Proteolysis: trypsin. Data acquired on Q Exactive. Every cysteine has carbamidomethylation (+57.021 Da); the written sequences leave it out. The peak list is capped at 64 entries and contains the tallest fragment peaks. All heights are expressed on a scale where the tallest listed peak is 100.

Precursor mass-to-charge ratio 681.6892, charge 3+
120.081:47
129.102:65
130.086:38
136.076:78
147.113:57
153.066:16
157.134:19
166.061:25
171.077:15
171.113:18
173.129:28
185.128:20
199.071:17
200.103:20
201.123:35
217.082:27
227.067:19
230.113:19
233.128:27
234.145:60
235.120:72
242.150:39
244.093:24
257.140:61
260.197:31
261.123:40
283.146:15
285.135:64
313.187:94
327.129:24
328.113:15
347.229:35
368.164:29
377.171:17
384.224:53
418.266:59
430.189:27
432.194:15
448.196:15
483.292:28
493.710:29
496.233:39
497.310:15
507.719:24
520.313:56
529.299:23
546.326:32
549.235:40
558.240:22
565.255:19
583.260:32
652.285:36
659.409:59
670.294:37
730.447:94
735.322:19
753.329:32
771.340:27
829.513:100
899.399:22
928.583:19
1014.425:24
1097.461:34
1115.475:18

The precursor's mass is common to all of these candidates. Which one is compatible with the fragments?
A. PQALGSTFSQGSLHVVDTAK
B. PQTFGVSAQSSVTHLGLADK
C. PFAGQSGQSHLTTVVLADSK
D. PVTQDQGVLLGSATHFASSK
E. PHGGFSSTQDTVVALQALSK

E, PHGGFSSTQDTVVALQALSK.

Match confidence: almost certain, 99%
Fragment assignments: 829.51 (y8), 313.19 (internal-ALQ), 730.45 (y7), 235.12 (b2), 129.10 (y1-H2O), 234.15 (y2), 659.41 (y6), 418.27 (y4), 147.11 (y1), 384.22 (internal-ALQA), 120.08 (Imm-F), 549.24 (b11-H2O++), 242.15 (internal-LQ), 496.23 (b5), 130.09 (y1-NH3), 670.29 (b7), 652.29 (b7-H2O), 347.23 (y3), 201.12 (y4-NH3++), 1097.46 (b11-H2O), 583.26 (b6), 546.33 (y5), 753.33 (b8-H2O), 771.34 (b8), 217.08 (internal-DT), 244.09 (internal-QD), 1014.43 (b10), 507.72 (b10++), 529.30 (y5-NH3), 558.24 (b11++), 899.40 (b9), 185.13 (internal-AL), 200.10 (internal-QA), 928.58 (y9), 157.13 (internal-AL-CO), 230.11 (internal-TQ), 565.26 (b6-H2O), 1115.48 (b11), 171.11 (internal-VA), 199.07 (internal-DT-H2O), 377.17 (b8-H2O++)